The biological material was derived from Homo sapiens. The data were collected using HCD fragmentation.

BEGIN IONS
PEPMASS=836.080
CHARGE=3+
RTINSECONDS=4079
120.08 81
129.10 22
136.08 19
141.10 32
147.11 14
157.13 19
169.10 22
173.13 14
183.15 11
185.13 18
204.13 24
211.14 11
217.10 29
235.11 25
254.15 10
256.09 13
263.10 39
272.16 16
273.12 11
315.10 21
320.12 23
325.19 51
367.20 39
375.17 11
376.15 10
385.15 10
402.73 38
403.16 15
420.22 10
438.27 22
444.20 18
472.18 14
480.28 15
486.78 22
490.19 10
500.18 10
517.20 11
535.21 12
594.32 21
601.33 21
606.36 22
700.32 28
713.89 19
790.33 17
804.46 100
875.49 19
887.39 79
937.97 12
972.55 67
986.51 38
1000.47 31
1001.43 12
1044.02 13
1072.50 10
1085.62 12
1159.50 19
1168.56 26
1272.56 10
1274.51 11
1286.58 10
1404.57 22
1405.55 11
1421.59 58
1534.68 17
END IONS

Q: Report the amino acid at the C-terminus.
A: K, lysine.

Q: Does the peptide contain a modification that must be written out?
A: No.

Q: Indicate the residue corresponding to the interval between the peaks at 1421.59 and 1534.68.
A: The match is leucine or isoleucine (L/I): gap 113.09, residue mass 113.08.

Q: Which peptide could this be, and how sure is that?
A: FDGTNPPYREEDIPAPLNLYGK, probability 99%

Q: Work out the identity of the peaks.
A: [(147.11, "y1"), (204.13, "y2"), (367.20, "y3"), (480.28, "y4"), (594.32, "y5"), (804.46, "y7"), (402.73, "y7²⁺"), (875.49, "y8"), (972.55, "y9"), (486.78, "y9²⁺"), (937.97, "y16²⁺"), (986.51, "y17²⁺"), (263.10, "b2"), (320.12, "b3"), (535.21, "b5"), (1421.59, "b12"), (1534.68, "b13"), (129.10, "y1-H2O"), (403.16, "b4-H2O"), (517.20, "b5-H2O"), (1404.57, "b12-NH3"), (235.11, "a2"), (141.10, "internal PA-CO"), (169.10, "internal PA"), (183.15, "internal IP-CO"), (211.14, "internal IP"), (273.12, "internal GTN"), (325.19, "internal PLN"), (438.27, "internal PLNL"), (601.33, "internal PLNLY"), (606.36, "internal PAPLNL"), (790.33, "internal PYREED"), (120.08, "F immonium"), (136.08, "Y immonium")]

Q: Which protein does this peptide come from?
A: Methionine adenosyltransferase 2 subunit beta (MAT2B, Q9NZL9), residues 140 to 161.

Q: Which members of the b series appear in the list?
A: b2, b3, b5, b12 and b13.

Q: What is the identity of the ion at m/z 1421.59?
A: The peak at m/z 1421.59 belongs to b12, i.e. the first 12 residues (FDGTNPPYREED), charge 1+.